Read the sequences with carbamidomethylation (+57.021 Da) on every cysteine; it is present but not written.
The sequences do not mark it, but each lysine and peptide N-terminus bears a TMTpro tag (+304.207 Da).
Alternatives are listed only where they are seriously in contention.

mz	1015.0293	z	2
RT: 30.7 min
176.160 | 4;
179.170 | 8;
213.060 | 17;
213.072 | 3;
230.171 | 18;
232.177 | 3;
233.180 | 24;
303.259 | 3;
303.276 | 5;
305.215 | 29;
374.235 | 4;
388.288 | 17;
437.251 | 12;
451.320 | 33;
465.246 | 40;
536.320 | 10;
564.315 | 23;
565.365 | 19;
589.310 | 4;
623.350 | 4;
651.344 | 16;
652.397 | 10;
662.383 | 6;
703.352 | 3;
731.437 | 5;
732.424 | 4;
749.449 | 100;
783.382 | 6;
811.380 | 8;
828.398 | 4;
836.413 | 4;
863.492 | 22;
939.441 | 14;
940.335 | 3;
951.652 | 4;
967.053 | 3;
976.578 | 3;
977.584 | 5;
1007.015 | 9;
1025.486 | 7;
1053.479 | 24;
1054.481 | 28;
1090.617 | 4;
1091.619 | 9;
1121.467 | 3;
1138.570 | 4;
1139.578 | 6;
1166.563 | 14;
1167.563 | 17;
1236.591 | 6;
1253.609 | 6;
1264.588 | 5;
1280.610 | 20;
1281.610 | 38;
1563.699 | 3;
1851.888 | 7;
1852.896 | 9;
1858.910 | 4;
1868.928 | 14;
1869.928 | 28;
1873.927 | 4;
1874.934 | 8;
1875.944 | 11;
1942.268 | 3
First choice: CVSCQNLNPSNK 0.99
Mods: only the fixed ones
Precursor mass error: +3.1 ppm
Bond coverage: 11 of 11
Neutral mass: 2028.044 Da
Peak labels: 749.45: y4, 465.25: b1, 451.32: y1, 305.22: whole tag, 1054.48: b6 iso1, 1053.48: b6, 564.32: b2, 863.49: y5, 1280.61: b8, 565.37: y2, 1167.56: b7 iso1, 651.34: b3, 1166.56: b7, 939.44: b5, 437.25: a1, 652.40: y3, 536.32: a2, 811.38: b4, 1025.49: a6, 1139.58: a7 iso1, 783.38: a4, 731.44: y4-18, 732.42: y4-17, 1090.62: y7, 1138.57: a7, 623.35: a3, 976.58: y6

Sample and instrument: Organism of origin: Homo sapiens. Experimental condition: material: cells; health: childhood B cell precursor acute lymphoblastic leukemia; extract: soluble protein after heat treatment; fraction: 56. Cleaved with trypsin. Fragmentation: HCD; instrument: Q Exactive HF.